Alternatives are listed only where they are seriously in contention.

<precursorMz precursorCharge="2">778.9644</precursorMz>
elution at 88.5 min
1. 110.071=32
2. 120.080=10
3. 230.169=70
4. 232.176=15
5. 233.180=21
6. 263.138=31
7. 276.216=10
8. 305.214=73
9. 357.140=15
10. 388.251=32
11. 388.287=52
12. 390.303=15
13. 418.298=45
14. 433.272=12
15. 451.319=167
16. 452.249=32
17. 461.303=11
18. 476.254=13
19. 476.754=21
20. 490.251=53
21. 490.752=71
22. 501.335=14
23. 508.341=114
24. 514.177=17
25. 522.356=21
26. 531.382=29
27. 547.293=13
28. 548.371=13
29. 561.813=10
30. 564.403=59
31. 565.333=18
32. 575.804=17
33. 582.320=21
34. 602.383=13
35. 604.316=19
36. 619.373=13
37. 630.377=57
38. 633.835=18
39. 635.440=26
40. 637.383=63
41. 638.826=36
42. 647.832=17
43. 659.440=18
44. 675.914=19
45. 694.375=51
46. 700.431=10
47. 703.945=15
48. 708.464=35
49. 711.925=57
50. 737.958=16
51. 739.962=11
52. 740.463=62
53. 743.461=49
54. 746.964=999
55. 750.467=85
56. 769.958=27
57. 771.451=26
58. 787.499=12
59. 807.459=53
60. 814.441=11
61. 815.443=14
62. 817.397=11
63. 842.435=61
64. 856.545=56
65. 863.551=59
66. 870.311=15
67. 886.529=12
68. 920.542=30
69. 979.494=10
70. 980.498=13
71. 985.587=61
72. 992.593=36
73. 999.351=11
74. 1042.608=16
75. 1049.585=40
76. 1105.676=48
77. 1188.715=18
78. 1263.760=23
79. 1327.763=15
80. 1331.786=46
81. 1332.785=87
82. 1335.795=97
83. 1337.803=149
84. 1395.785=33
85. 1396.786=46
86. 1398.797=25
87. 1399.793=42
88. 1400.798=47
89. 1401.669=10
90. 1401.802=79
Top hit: [TMTpro]-M[Oxidation]LEILEGK[TMTpro]
Certainty: 99%
Mods: a TMTpro tag on the N-terminus, oxidation on M1 and a TMTpro tag on K8
Formula: C57[13C]14H123N11[15N]4O20S
Mass error: +0.1 ppm
Bonds covered: 7 of 7
Source protein: Eukaryotic translation initiation factor 4 gamma 2 (EIF4G2, P78344)
Location: 715-722
Organism: Homo sapiens
Stretches of unproven order: none
Annotation:
746.964: precursor-CH4SO^2+
451.319: y1
508.341: y2
750.467: y4
305.214: cleaved tag
637.383: y3
985.587: b6-CH4SO
863.551: y5
630.377: b3-CH4SO
856.545: b5-CH4SO
807.459: b4
694.375: b3
743.461: b4-CH4SO
1105.676: y7
1049.585: b6
992.593: y6
452.249: b1
920.542: b5
769.958: precursor-H2O^2+
565.333: b2
1042.608: b7-CH4SO
501.335: b2-CH4SO
619.373: y3-H2O

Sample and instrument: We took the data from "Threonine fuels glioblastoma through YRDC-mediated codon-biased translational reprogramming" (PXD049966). In terms of species, the sample is from Homo sapiens. Sample details: strain: GSC456; material: glioblastoma stem cells; health: glioblastoma; fraction: 04. Proteolysis was carried out with trypsin. MS instrument: Orbitrap Fusion Lumos | fragmentation: HCD.